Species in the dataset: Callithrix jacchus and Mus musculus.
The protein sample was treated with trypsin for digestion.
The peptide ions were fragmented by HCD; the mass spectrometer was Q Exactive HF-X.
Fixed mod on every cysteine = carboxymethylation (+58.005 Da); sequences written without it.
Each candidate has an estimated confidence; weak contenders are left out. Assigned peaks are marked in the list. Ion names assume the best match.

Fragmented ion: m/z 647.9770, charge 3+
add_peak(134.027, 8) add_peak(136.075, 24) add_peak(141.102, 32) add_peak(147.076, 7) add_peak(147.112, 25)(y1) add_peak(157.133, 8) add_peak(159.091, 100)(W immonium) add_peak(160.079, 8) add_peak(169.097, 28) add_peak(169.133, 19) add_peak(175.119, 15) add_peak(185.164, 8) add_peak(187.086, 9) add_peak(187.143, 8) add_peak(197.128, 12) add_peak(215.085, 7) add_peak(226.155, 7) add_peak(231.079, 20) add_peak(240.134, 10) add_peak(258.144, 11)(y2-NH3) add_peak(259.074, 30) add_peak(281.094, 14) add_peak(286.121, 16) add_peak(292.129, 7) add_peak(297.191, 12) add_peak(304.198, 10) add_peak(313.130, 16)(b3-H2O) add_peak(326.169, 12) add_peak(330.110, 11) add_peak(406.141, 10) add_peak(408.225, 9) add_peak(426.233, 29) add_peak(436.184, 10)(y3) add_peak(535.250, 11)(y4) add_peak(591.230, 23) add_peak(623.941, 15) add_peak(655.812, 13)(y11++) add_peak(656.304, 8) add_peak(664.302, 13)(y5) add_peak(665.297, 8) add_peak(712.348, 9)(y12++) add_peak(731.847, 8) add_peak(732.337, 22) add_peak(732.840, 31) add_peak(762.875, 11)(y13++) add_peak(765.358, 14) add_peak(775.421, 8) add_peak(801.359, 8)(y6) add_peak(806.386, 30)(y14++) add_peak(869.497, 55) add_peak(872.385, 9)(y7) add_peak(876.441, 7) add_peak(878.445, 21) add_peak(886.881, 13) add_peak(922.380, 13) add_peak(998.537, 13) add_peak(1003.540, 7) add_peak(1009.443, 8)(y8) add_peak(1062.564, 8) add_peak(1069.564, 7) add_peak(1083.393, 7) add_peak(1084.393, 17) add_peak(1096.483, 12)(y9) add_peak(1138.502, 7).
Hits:
1) GSWSTLTLSHAHEVCQK, 0.99
Molecular formula: C83H128N24O28S
Calculated monoisotopic mass: 1940.9051 Da
Precursor error: +2.1 ppm
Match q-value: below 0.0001
Measured neutral mass: 1940.909 Da